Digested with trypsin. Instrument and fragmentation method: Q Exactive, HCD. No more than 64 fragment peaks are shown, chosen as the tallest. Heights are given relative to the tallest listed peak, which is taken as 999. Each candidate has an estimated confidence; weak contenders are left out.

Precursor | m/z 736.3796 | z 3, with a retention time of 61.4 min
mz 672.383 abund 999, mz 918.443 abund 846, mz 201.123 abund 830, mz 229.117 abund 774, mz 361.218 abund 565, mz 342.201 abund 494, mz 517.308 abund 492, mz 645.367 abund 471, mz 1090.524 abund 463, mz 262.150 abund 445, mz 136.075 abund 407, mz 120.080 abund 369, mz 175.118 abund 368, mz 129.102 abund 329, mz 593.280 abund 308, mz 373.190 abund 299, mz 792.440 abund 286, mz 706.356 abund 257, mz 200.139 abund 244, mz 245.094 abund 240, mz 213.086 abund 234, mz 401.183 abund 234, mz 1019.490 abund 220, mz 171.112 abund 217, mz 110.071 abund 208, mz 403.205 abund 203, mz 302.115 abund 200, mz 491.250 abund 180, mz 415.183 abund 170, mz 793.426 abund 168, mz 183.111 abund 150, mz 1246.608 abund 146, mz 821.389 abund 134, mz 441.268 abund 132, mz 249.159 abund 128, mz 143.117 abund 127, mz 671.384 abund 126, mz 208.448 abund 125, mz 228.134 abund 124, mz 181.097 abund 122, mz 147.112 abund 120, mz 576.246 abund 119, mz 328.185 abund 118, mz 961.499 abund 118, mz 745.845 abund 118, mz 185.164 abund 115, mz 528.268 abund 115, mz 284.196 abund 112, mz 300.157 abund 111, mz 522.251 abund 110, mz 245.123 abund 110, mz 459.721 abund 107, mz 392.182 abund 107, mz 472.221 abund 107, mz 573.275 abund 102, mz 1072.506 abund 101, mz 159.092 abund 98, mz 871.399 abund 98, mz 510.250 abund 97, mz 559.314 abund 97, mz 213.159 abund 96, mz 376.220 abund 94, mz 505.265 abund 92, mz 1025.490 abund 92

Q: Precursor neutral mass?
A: 2206.117 Da, obtained as 3 × (m/z − 1.00728).

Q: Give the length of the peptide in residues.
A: It contains 20 residues.

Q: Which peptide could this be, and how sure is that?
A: LDIVYLPM[Oxidation]GVATPDIW[Trp->Kynurenin]GGNR, probability 85%; else anything else, probability 15%

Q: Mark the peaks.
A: 175.118 y_1, 403.205 y_4, 593.280 y_5, 706.356 y_6, 821.389 y_7, 918.443 y_8, 459.721 y_8(2+), 1019.490 y_9, 510.250 y_9(2+), 1090.524 y_10, 1246.608 y_12, 745.845 y_14(2+), 229.117 b_2, 342.201 b_3, 441.268 b_4, 961.499 b_8, 576.246 y_5-NH3, 1072.506 y_10-H2O, 201.123 a_2, 143.117 internal VA-CO, 171.112 internal VA, 185.164 internal IV-CO, 213.086 internal PD, 213.159 internal IV, 228.134 internal GVA, 245.094 internal PM[Oxidation], 302.115 internal PM[Oxidation]G, 328.185 internal DIV, 376.220 internal IVY, 401.183 internal PM[Oxidation]GV, 472.221 internal PM[Oxidation]GVA, 491.250 internal DIVY, 136.075 imm Y, 159.092 imm W

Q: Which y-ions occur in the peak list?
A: y1, y4, y5, y6, y7, y8, y9, y10, y12 and y14.